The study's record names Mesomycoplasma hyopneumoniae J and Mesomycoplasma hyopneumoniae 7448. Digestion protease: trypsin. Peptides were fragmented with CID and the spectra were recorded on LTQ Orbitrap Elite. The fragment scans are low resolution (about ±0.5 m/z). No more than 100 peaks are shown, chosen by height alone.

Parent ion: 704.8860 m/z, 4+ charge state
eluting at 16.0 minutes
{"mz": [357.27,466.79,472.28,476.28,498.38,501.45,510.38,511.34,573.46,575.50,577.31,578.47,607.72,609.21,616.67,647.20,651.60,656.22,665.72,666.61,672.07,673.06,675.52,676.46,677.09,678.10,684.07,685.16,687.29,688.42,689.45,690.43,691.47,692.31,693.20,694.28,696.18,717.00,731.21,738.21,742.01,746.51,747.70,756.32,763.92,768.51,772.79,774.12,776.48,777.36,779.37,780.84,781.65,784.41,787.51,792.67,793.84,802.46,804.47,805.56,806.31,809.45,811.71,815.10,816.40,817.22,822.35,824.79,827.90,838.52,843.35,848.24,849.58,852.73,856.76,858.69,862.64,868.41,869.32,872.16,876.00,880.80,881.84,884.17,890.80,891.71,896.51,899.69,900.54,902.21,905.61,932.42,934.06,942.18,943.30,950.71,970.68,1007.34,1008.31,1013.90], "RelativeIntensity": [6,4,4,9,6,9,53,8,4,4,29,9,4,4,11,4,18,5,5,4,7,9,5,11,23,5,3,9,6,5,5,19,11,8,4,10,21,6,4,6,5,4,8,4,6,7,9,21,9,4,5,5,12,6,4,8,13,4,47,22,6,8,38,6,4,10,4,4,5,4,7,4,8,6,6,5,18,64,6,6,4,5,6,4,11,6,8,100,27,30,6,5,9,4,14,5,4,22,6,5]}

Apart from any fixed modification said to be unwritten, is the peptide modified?
Modifications to report: none.

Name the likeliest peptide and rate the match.
ITGILKENTSQAKSNPDSKNLTSLTR, 99%

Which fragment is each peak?
899.69 [b17++] | 868.41 [y24+++] | 510.38 [y9++] | 804.47 [y7] | 811.71 [y22+++] | 902.21 [y25+++] | 577.31 [y5] | 1007.34 [b19++] | 805.56 [y7 isotope] | 690.43 [y6] | 943.30 [b18++] | 793.84 [b15++] | 691.47 [y6 isotope] | 616.67 [y17+++ or y11++] | 578.47 [y5 isotope] | 934.06 [b18-H2O++] | 476.28 [y4] | 747.70 [b21+++] | 498.38 [b5] | 970.68 [b9]